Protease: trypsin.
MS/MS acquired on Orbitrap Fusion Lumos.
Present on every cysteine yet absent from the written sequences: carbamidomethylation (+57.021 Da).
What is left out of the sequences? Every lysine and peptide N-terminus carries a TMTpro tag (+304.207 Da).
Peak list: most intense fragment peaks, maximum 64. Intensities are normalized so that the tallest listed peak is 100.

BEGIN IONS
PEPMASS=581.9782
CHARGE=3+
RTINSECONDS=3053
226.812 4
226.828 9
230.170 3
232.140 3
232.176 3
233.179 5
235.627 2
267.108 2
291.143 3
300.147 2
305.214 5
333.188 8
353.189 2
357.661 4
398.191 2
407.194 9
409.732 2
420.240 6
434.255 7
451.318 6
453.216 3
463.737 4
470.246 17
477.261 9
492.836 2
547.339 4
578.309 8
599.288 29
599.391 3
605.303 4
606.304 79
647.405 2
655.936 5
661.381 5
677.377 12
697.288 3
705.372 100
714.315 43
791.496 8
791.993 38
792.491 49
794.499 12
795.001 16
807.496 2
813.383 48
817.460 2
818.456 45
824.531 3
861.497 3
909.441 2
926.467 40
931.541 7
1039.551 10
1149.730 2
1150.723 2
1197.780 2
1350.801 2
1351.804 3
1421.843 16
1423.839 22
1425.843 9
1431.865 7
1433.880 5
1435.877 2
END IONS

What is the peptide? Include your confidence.
* DGEVIIVDEHTGR 0.99

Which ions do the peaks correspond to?
232.14 = y2; 235.63 = y4(2+); 267.11 = internal-EH; 291.14 = y5-H2O(2+); 300.15 = y5(2+); 305.21 = intact tag; 333.19 = y3; 357.66 = y6(2+); 398.19 = y7-H2O(2+); 407.19 = y7(2+); 420.24 = b1; 453.22 = y4-NH3; 463.74 = y8(2+); 470.25 = y4; 477.26 = b2; 578.31 = a3; 599.29 = y5; 606.30 = b3; 677.38 = a4; 697.29 = y6-NH3; 705.37 = b4; 714.32 = y6; 813.38 = y7; 818.46 = b5; 909.44 = y8-NH3; 926.47 = y8; 931.54 = b6; 1039.55 = y9

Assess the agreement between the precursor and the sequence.
A theoretical m/z of 581.9781 puts the error at +0.2 ppm.

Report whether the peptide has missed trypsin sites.
No missed sites.